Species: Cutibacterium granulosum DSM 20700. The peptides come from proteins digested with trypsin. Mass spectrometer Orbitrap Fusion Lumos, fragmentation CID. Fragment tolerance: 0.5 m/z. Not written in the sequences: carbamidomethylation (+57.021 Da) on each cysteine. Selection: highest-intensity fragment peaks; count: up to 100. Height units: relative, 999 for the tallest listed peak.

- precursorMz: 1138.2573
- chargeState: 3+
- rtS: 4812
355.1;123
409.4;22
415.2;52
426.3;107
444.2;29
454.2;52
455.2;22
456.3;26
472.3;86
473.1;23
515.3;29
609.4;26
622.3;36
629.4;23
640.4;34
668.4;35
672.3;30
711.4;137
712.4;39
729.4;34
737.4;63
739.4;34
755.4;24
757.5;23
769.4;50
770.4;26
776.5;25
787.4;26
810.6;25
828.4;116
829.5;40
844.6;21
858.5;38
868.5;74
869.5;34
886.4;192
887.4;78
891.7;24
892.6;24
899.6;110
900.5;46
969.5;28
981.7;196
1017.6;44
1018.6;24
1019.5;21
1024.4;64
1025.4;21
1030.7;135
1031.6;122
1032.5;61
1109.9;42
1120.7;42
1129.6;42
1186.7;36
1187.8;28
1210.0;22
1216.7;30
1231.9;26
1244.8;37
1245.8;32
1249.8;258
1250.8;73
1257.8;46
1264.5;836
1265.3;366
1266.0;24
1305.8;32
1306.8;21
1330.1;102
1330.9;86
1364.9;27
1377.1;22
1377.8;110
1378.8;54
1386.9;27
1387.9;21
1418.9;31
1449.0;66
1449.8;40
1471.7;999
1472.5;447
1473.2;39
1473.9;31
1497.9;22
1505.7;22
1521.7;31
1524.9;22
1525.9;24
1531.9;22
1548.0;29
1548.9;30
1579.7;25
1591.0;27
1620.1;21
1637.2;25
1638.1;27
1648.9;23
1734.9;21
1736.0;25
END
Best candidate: EQDVPWMPGVPQLLADLHEAGVPMAIATSALR (prob. 0.90)
Molecular formula: C152H242N40O45S2; Organism: Cutibacterium granulosum; Precursor neutral mass: 3411.750 Da
Assignments:
y10: 1030.7
y11: 1129.6
y12: 1186.7
y13: 1257.8
y14: 1386.9
y25(2+): 1264.5
y26(2+): 1330.1
y28(2+): 1471.7
b4: 472.3
b6: 755.4
b7: 886.4
b14: 1591.0
b3-H2O: 355.1
b4-H2O: 454.2
b4 M+1: 473.1
b7 M+1: 887.4
y12 M+1: 1187.8
y14 M+1: 1387.9